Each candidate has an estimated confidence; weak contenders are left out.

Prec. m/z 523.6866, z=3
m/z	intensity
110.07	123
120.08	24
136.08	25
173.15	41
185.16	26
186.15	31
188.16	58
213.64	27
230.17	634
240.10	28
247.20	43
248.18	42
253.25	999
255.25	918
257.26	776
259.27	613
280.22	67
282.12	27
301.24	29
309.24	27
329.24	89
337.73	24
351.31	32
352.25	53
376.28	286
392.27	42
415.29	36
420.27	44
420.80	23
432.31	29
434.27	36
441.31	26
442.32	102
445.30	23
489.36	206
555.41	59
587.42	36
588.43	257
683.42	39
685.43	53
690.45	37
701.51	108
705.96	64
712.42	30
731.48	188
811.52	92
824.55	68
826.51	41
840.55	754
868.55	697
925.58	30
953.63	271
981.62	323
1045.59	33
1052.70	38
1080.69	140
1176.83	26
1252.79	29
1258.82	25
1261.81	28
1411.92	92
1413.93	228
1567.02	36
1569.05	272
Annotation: 376.28 = y1, 489.36 = y2, 588.43 = y3, 701.51 = y4, 587.42 = b1, 337.73 = b2++, 731.48 = b3, 868.55 = b4, 981.62 = b5, 1080.69 = b6, 840.55 = a4, 953.63 = a5, 1052.70 = a6, 1569.05 = precursor, 282.12 = SGH internal, 110.07 = immonium H, 230.17 = whole tag
Leading candidate: (+229.16)-K(+229.16)SGHIVIK(+229.16) [99%]
Formula: C64[13C]12H132N15[15N]3O16 | Explained intensity: 45% | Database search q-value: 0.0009 | Protein: Eukaryotic translation initiation factor 5A (KIW84_041609, A0A9D4XAK2) | Observed mass: 1568.038 Da

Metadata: Material from Lathyrus oleraceus subsp. oleraceus was analysed. Recorded for this sample: material: seed protein isolate. Digestion was done with trypsin. The measurements were made on Q Exactive.